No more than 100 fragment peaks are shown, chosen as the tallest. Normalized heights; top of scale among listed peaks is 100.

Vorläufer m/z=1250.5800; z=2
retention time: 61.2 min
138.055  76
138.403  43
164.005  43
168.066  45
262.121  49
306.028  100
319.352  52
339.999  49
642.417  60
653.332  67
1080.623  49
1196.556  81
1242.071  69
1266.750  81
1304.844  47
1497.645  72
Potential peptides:
#1 NFNKDGDLVDWWTQQSASNFK (60%)
Neutral mass: 2499.145 Da
Assignments:
ion	m/z
b2+	262.121
y6+	653.332
y10+	1196.556
prec-NH3++	1242.071

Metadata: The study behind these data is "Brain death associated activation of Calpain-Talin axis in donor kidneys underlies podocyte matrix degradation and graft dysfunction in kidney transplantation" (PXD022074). Sample: Homo sapiens. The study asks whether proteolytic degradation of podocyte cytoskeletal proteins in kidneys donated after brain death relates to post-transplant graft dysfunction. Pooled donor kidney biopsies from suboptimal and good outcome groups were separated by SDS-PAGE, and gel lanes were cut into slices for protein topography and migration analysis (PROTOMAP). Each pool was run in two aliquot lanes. Conditions of this sample: run type: fraction series; material: kidney cortex biopsy, pooled; fraction: gel slice 08. The protease here was trypsin. Instrument: Q Exactive HF.